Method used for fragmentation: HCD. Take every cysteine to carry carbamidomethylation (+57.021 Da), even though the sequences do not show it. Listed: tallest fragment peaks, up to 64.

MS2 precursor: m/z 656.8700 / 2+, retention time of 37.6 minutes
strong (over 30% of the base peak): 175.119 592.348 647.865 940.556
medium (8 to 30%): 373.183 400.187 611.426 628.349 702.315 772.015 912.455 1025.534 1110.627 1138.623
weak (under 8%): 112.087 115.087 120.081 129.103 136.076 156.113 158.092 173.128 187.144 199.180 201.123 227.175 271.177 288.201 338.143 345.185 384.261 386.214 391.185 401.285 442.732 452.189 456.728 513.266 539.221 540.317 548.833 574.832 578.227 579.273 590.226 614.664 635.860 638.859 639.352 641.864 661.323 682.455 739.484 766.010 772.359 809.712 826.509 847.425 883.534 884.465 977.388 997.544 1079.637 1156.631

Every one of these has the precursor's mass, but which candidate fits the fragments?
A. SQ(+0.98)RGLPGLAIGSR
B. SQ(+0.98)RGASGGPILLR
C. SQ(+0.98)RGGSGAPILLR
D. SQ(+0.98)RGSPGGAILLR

SQ(+0.98)RGGSGAPILLR (C). Totals of matched b and y ions: 6 for A, 15 for B, 18 for C and 13 for D.

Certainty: confident
Fragment assignments:
* 175.119 = y1 +R
* 288.201 = y2 +L
* 401.285 = y3 +L
* 611.426 = y5 +PI
* 682.455 = y6 +A
* 739.484 = y7 +G
* 826.509 = y8 +S
* 883.534 = y9 +G
* 940.556 = y10 +G
* 548.833 = y11(2+) +R
* 373.183 = b3 +SQ(+0.98)R
* 702.315 = b8
* 400.187 = b9(2+) +P
* 912.455 = b10 +I
* 456.728 = b10(2+)
* 1025.534 = b11 +L
* 513.266 = b11(2+)
* 1138.623 = b12 +L
* 158.092 = y1-17
* 271.177 = y2-17
* 384.261 = y3-17
* 1079.637 = y11-17
* 540.317 = y11-17(2+)
* 391.185 = b9-18(2+)
* 345.185 = a3
* 997.544 = a11
* 1110.627 = a12
* 647.865 = precursor-18(2+)
* 199.180 = int(IL-28)
* 227.175 = int(IL)
* 112.087 = immonium R-17